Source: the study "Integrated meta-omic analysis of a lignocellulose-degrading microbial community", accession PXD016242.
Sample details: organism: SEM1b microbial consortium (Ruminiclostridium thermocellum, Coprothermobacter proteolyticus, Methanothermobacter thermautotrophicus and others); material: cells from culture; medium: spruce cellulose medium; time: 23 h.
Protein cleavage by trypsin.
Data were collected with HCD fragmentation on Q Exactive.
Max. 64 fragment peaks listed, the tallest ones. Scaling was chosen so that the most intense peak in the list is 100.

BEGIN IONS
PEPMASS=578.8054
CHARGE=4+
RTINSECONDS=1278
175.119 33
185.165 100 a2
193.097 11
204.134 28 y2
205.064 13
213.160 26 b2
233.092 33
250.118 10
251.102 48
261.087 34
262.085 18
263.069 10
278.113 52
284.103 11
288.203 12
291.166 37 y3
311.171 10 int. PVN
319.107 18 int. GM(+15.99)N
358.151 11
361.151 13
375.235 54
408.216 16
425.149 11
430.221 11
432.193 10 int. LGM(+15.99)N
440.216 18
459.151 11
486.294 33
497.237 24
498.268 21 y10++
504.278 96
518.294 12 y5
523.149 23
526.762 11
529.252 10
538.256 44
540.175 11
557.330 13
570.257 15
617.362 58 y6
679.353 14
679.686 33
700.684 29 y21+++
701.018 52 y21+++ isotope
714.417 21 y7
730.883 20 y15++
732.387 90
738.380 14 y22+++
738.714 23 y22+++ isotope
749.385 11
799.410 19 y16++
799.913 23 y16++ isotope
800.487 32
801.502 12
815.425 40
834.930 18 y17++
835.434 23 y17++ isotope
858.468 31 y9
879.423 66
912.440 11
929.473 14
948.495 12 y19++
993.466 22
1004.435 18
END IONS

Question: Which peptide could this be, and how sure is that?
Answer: VLGM(+15.99)NLAHGGHLTHGSPVNISGK [99%]

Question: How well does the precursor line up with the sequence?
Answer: The m/z calculates to 578.8037, so the error is +3.0 ppm.

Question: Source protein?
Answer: Serine hydroxymethyltransferase (glyA, F4LR98, Tepidanaerobacter acetatoxydans), residues 112 to 134.

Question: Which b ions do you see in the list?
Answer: b2.